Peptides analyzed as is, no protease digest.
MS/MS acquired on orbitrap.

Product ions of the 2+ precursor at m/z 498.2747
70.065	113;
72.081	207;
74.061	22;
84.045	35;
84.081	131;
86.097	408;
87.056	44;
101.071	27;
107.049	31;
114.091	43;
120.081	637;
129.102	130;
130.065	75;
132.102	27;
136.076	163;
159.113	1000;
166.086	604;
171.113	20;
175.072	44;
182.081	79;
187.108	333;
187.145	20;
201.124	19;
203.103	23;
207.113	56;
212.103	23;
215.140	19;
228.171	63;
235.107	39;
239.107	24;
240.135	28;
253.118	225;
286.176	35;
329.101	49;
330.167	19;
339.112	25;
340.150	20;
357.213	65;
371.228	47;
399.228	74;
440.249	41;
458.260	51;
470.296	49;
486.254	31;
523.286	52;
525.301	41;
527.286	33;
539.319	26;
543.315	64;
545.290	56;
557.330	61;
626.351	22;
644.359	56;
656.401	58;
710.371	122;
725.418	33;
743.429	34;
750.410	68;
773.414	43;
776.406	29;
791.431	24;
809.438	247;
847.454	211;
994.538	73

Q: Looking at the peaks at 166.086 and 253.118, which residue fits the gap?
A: Difference 87.032, in line with serine (S) (residue mass 87.032).

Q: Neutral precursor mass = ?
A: Neutral mass = 2 × (m/z − 1.00728) = 994.535 Da.

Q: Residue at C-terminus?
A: Phenylalanine, symbol F.

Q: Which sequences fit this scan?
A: SVVKELSSF (0.99)

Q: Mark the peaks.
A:
- 159.113: a(2)
- 120.081: Imm-F
- 166.086: y(1)
- 86.097: Imm-L/I
- 187.108: b(2)
- 809.438: y(7)
- 253.118: y(2)
- 72.081: Imm-V
- 84.081: Imm-K-17
- 710.371: y(6)
- 357.213: int VKE
- 543.315: b(5)
- 228.171: int VK
- 656.401: b(6)
- 458.260: int KELS
- 470.296: int VKEL
- 371.228: int KEL
- 175.072: int SS
- 525.301: b(5)-18
- 235.107: y(2)-18
- 84.045: Imm-E-18
- 286.176: b(3)
- 743.429: b(7)
- 725.418: b(7)-18
- 791.431: y(7)-18
- 340.150: y(3)
- 330.167: int ELS
- 201.124: int LS